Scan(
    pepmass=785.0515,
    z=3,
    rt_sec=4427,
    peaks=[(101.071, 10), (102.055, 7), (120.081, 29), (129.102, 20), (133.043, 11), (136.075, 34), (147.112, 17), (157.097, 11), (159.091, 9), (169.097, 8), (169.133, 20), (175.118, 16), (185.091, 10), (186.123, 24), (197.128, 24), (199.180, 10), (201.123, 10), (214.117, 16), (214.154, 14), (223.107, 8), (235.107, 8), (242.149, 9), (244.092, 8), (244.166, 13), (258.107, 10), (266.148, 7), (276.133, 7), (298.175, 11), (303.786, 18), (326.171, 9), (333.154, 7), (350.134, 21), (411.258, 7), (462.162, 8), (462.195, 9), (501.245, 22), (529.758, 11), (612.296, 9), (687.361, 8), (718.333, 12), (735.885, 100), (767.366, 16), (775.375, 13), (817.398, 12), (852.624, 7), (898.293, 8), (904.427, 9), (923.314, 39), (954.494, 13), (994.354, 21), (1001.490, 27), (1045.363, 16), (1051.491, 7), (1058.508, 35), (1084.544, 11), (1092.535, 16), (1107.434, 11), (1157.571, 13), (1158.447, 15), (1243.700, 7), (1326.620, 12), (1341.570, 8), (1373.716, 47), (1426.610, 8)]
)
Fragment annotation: 147.112 y1 +K, 718.333 y6, 817.398 y7 +V, 904.427 y8 +S, 1001.490 y9 +P, 501.245 y9^2+, 1058.508 y10 +G, 529.758 y10^2+, 1157.571 y11 +V, 214.117 b2 +NV, 767.366 b7, 129.102 y1-H2O, 186.123 a2, 101.071 imm. Q, 102.055 imm. E, 120.081 imm. F
Likeliest peptide: NVGTFFTTAEQVGPSVEEQANK
Probability: 0.90
Modifications: none
Mass error: +3.9 ppm
Bonds covered: 9 of 21
Order not fixed by the main ion series: N1-V2, G3-T7, T8-Q11, E17-N21

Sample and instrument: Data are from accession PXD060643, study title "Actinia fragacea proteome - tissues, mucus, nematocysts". The sample material stems from Actinia fragacea. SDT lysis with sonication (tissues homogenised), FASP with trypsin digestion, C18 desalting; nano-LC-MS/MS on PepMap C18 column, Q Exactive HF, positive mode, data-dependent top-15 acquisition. The sample: material: nematocysts; extract: SDT buffer protein extract, trypsin digest. Protein digestion was performed with trypsin. Tandem mass spectra were obtained on Q Exactive HF.